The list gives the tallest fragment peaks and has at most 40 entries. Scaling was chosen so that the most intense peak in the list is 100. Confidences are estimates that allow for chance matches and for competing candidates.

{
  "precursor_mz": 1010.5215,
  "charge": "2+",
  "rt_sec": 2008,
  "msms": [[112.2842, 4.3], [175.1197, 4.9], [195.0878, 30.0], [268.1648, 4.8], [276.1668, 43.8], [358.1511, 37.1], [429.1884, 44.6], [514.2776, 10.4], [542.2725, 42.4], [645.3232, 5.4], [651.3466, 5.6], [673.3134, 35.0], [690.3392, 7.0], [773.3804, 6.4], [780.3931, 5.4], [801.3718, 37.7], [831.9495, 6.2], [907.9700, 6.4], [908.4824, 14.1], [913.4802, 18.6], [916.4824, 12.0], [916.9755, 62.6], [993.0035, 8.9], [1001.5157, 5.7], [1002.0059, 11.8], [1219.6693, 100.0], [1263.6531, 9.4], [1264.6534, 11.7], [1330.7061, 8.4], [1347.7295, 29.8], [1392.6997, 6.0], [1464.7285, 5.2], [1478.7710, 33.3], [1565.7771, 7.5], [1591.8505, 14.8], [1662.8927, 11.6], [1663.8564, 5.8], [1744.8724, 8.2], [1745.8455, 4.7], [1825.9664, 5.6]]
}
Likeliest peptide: GHYALMQPTIKEIFDTR
Chance of being right: 99%
PTMs: none | Molecular formula: C91H142N24O26S | Calculated mass: 2019.0248 Da | Mass error: +1.8 ppm | Explained intensity: 78% | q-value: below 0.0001 | Organism: Cellulophaga lytica | Neutral mass: 2019.028 Da
What each peak is: 175.1197 y1; 195.0878 b2; 276.1668 y2; 358.1511 b3; 429.1884 b4; 514.2776 a5; 542.2725 b5; 651.3466 y5; 673.3134 b6; 773.3804 a7; 780.3931 y6; 801.3718 b7; 831.9495 y14^2; 908.4824 y7; 913.4802 y15^2; 1001.5157 prec-H2O^2; 1002.0059 prec-NH3^2; 1219.6693 y10; 1330.7061 y11-NH3; 1347.7295 y11; 1478.7710 y12; 1591.8505 y13; 1662.8927 y14; 1744.8724 b15; 1825.9664 y15

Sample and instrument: Species listed for the study: Cellulophaga lytica and Pseudosulfitobacter pseudonitzschiae. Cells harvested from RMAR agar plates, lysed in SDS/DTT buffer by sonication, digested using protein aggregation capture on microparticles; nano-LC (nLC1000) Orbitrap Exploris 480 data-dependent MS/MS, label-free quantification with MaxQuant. Recorded for this sample: material: cells from agar colonies; medium: RMAR agar (1.2% agar). Cleavage enzyme: trypsin. Acquisition details: instrument Orbitrap Exploris 480, fragmentation HCD.